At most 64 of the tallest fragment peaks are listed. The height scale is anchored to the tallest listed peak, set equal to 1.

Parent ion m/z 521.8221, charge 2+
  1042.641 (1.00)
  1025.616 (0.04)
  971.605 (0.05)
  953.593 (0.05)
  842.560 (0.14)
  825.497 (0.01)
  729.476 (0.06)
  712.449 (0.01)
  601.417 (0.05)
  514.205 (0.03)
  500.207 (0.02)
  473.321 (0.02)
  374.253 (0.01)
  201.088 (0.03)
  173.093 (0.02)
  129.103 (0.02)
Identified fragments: 1042.64 is p, 842.56 is y7, 729.48 is y6, 971.61 is y8, 953.59 is b8, 601.42 is y5, 201.09 is b2, 473.32 is y4, 173.09 is a2, 374.25 is y3, 825.50 is b7, 712.45 is y6-NH3
Top hit: AELQKVRKA 0.99
Mods: none; Chemical formula: C45H83N15O13; Intensity explained: 93%; Cleavages seen: 8 of 8; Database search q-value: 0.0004; Protein: Eukaryotic translation initiation factor 3 subunit A (EIF3A, Q14152); Protein positions: 599-607; Organism: Homo sapiens; Order taken from the database: none

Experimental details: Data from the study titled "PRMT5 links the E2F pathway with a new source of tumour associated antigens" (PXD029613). In terms of species, the sample is from Homo sapiens. The sample: strain: HCT116; material: colon cancer cells. Enzyme field: none; sample not digested. The mass spectrometer used for acquisition was Orbitrap Fusion Lumos.